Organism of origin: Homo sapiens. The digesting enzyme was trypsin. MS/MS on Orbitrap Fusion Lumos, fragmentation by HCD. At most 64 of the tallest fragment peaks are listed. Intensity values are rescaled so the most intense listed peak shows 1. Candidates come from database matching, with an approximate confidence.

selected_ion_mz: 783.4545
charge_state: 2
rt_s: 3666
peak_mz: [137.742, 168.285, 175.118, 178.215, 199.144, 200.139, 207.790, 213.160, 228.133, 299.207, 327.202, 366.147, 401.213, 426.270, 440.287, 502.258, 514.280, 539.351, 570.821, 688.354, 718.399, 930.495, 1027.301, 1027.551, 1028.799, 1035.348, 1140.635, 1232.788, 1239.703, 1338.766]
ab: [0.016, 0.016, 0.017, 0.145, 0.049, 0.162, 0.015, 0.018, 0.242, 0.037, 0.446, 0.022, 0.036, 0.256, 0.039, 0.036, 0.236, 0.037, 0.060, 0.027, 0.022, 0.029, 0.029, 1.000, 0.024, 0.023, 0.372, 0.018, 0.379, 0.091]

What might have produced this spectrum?
NLVVIPK(gg)SVTPER [0.99]

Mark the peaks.
y1 at 175.118, y3 at 401.213, y4 at 502.258, y6 at 688.354, y7 at 930.495, y8 at 1027.551, y8^2 at 514.280, y9 at 1140.635, y9^2 at 570.821, y10 at 1239.703, y11 at 1338.766, b2 at 228.133, b3 at 327.202, b4 at 426.270, b5 at 539.351, a2 at 200.139, a3 at 299.207, internal VV at 199.144, internal LV at 213.160